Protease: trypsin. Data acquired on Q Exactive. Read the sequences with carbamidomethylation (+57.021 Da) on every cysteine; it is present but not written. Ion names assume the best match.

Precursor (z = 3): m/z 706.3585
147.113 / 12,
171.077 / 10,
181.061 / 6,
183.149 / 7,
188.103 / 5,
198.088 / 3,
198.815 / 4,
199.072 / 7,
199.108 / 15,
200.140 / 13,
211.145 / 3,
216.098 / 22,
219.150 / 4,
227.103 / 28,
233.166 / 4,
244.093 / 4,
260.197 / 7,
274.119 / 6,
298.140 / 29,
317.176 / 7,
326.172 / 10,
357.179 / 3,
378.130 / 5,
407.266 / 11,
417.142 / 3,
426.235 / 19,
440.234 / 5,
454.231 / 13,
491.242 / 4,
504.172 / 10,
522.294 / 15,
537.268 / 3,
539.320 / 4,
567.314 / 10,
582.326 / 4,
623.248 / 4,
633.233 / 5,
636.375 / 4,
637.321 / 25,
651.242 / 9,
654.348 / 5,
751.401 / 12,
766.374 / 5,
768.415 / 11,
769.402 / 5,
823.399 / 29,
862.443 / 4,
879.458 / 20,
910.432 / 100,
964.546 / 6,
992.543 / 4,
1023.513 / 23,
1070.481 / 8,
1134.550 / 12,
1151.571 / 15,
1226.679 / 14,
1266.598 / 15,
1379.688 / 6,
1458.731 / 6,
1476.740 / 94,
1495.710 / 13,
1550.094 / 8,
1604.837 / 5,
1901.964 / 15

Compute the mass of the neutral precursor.
Subtract 1.00728 from the m/z and multiply the result by 3: 2116.054 Da.

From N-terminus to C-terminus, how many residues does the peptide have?
18 residues.

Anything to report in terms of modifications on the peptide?
No, none.

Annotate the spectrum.
147.11 is y(1) | 260.20 is y(2) | 407.27 is y(3) | 522.29 is y(4) | 637.32 is y(5) | 823.40 is y(6) | 910.43 is y(7) | 1023.51 is y(8) | 1151.57 is y(9) | 1266.60 is y(10) | 1379.69 is y(11) | 1476.74 is y(12) | 1604.84 is y(13) | 1901.96 is y(16) | 216.10 is b(2) | 426.24 is b(8)^2 | 1134.55 is y(9)-NH3 | 1458.73 is y(12)-H2O | 198.09 is b(2)-H2O | 199.07 is b(2)-NH3 | 188.10 is a(2) | 183.15 is internal-PI-CO | 199.11 is internal-PE-CO | 200.14 is internal-AK | 211.15 is internal-PI | 227.10 is internal-PE | 244.09 is internal-DQ | 274.12 is internal-SW | 298.14 is internal-PEA | 326.17 is internal-PID | 357.18 is internal-IDQ | 378.13 is internal-DDF | 417.14 is internal-WDD | 454.23 is internal-PIDQ | 504.17 is internal-SWDD | 567.31 is internal-PIDQI | 636.38 is internal-PEAKPI | 654.35 is internal-PIDQIS

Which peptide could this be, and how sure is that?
{"TNPEAKPIDQISWDDFIK": "firm"}

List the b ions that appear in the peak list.
b2 and b8.